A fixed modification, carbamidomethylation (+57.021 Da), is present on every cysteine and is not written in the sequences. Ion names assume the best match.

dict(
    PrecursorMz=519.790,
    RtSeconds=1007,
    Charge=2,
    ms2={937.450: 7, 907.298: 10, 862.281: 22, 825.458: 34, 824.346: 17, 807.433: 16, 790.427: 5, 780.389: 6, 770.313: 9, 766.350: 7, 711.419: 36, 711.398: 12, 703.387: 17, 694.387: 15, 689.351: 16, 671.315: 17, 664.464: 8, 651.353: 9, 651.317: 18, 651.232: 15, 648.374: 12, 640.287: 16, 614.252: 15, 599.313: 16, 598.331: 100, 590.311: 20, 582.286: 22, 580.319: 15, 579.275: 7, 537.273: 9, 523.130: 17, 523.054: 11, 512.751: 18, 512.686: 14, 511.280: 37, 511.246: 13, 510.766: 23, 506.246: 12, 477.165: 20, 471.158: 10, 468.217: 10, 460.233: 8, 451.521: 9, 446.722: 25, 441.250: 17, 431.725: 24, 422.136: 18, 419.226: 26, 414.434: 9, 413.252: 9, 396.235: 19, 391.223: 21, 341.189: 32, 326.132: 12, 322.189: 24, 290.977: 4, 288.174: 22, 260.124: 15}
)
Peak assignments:
341.189	y3
413.252	a5
441.250	b5
511.246	b6-NH3
511.280	parent-NH3++
580.319	y6-H2O
582.286	b7-NH3
598.331	y6
599.313	b7
694.387	y7-NH3
711.419	y7
807.433	y8-H2O
825.458	y8
First choice: GGVNISAVHGK (confidence 99%)
Modifications: none
Molecular formula: C44H75N15O14
Theoretical neutral mass: 1037.5618 Da
Matched intensity: 36%
Backbone bonds with an ion: 5 of 10
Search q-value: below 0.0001
Order taken from the database: G1-V3, S6-A7, H9-K11

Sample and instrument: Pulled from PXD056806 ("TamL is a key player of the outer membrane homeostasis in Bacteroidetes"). The origin of the sample is Flavobacterium johnsoniae. Experimental condition: medium: CYE medium. Proteins were subjected to digestion with trypsin. Acquisition instrument: timsTOF Pro.